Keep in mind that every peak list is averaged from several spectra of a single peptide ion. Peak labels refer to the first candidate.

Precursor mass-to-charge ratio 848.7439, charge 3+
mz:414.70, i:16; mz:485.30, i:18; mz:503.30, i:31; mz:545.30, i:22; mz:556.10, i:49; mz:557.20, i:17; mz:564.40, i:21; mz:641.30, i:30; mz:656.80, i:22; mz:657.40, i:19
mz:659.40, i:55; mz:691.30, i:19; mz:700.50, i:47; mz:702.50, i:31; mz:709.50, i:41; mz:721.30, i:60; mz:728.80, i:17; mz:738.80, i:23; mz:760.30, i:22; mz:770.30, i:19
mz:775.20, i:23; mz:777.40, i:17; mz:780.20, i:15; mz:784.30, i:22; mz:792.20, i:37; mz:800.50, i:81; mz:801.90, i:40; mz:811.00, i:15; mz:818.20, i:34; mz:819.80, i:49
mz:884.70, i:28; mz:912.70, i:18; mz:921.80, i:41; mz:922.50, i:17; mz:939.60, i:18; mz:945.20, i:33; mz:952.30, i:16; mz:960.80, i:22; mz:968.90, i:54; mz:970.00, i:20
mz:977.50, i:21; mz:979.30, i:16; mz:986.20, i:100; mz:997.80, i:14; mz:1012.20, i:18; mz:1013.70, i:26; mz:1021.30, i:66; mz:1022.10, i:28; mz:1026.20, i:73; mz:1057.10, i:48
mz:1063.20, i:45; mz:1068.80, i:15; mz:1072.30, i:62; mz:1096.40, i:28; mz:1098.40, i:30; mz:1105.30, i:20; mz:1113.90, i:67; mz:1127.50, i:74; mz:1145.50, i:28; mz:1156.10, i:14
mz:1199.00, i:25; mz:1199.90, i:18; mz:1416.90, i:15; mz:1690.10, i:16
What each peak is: 545.30 y5 | 659.40 y6 | 1127.50 y11 | 656.80 y13^2 | 700.50 y14^2 | 800.50 y16^2 | 921.80 y19^2 | 986.20 y20^2 | 1021.30 y21^2 | 1072.30 y22^2 | 503.30 b5 | 702.50 b7 | 945.20 b10 | 1145.50 b12 | 709.50 b15^2 | 760.30 b16^2 | 1057.10 b22^2 | 1113.90 b23^2 | 641.30 y6-H2O | 691.30 y14-H2O^2 | 485.30 y9^2 or b5-H2O
Possible peptides:
* DTNATAQGSVAESNATGNPVNLLDGK: high, 99%
Modifications: none
Calculated monoisotopic mass: 2543.2100 Da
Protein: Inner membrane lipoprotein DcrB (dcrB, P0AEE1)
Location: 24-49
Species: Escherichia coli
Order not shown by the fragments: D1-A4, G8-V10, A11-E12, N14-A15, G17-V20, D24-K26

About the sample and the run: Sampled organism(s): Escherichia coli. MS/MS fragmentation: CID. MS2 resolution: low (0.5 m/z tolerance).